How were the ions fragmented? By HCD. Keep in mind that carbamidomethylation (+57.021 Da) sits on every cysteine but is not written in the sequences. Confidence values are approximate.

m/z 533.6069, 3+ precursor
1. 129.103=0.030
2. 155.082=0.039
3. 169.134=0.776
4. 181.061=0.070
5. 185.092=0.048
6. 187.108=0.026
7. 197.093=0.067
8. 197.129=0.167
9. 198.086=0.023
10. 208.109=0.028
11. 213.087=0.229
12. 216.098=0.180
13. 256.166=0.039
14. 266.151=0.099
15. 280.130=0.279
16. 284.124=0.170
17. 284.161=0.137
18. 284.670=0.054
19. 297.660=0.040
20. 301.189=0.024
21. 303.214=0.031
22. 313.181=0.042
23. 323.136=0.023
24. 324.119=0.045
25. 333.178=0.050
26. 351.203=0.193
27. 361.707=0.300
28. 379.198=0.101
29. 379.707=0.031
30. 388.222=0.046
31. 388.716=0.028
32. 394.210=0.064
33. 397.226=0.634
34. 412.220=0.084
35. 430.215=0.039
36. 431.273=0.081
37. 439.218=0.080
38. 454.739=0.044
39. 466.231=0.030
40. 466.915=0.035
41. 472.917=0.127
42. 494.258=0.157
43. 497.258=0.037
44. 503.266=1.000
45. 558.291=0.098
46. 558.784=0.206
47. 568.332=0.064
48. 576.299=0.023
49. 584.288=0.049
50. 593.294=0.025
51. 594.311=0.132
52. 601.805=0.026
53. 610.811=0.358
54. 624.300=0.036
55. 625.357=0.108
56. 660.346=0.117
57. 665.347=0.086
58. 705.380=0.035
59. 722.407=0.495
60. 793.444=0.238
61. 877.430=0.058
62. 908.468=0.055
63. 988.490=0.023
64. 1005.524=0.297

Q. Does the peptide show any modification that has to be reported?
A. Yes, modified as follows: cyclisation to pyroglutamate on the N-terminus.

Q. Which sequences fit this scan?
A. [Gln->pyro-Glu]-QAPVSQPDAPGHQRK - almost certain

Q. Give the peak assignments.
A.
| m/z | ion |
|---|---|
| 129.103 | y(1)-H2O+ |
| 155.082 | a(2)+ |
| 169.134 | int PV-CO |
| 185.092 | int PD-CO |
| 187.108 | int VS |
| 197.129 | int PV |
| 198.086 | int SQ-H2O |
| 213.087 | int PD |
| 216.098 | int SQ |
| 266.151 | int PVS-H2O |
| 280.130 | b(3)+ |
| 284.124 | int PDA |
| 284.161 | int PVS |
| 284.670 | y(4)++ |
| 303.214 | y(2)+ |
| 313.181 | y(5)++ |
| 351.203 | a(4)+ |
| 361.707 | y(6)++ |
| 379.198 | b(4)+ |
| 388.716 | y(7)-NH3++ |
| 397.226 | y(7)++ |
| 412.220 | int PVSQ |
| 431.273 | y(3)+ |
| 454.739 | y(8)++ |
| 466.231 | b(5)+ |
| 472.917 | y(13)+++ |
| 494.258 | y(9)-H2O++ |
| 503.266 | y(9)++ |
| 558.291 | y(10)-H2O++ |
| 558.784 | y(10)-NH3++ |
| 568.332 | y(4)+ |
| 576.299 | int PGHQR |
| 601.805 | y(11)-H2O++ |
| 610.811 | y(11)++ |
| 624.300 | int PVSQPD |
| 625.357 | y(5)+ |
| 660.346 | y(12)++ |
| 705.380 | y(6)-NH3+ |
| 722.407 | y(6)+ |
| 793.444 | y(7)+ |
| 908.468 | y(8)+ |
| 988.490 | y(9)-NH3+ |
| 1005.524 | y(9)+ |